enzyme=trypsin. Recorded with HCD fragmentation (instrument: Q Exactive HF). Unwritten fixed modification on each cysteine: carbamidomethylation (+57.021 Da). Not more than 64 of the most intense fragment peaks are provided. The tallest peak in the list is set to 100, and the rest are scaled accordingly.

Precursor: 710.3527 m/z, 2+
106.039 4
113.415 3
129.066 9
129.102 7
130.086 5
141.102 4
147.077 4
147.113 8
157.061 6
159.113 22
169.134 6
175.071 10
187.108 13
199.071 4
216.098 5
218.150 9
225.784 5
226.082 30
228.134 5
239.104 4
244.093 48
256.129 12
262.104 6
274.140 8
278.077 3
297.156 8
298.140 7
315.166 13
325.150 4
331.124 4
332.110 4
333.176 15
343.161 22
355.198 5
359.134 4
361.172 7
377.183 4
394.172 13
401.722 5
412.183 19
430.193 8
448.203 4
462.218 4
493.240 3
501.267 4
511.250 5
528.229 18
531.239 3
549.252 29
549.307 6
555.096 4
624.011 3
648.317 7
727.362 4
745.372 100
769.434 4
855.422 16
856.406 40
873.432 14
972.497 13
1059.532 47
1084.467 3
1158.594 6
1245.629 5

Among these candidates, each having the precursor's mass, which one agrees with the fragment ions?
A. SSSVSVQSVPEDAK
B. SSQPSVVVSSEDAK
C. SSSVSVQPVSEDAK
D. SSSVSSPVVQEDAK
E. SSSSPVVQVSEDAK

Option C. b and y ions matched to peaks: 14 for A, 7 for B, 16 for C, 12 for D and 10 for E.

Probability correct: 99%
Ion assignments: 129.10 -> y1-H2O, 130.09 -> y1-NH3, 147.08 -> a2, 147.11 -> y1, 157.06 -> b2-H2O, 159.11 -> int(SV-CO), 175.07 -> b2, 187.11 -> int(SV), 218.15 -> y2, 228.13 -> int(VQ), 244.09 -> b3-H2O, 256.13 -> int(SSV-H2O), 262.10 -> b3, 274.14 -> int(SSV), 315.17 -> y3-H2O, 332.11 -> int(SED), 333.18 -> y3, 343.16 -> b4-H2O, 361.17 -> b4, 430.19 -> b5-H2O, 448.20 -> b5, 462.22 -> y4, 528.23 -> int(PVSED), 531.24 -> y5-H2O, 549.25 -> y5, 648.32 -> y6, 727.36 -> y7-H2O, 745.37 -> y7, 855.42 -> y8-H2O, 856.41 -> y8-NH3, 873.43 -> y8, 972.50 -> y9, 1059.53 -> y10, 1158.59 -> y11, 1245.63 -> y12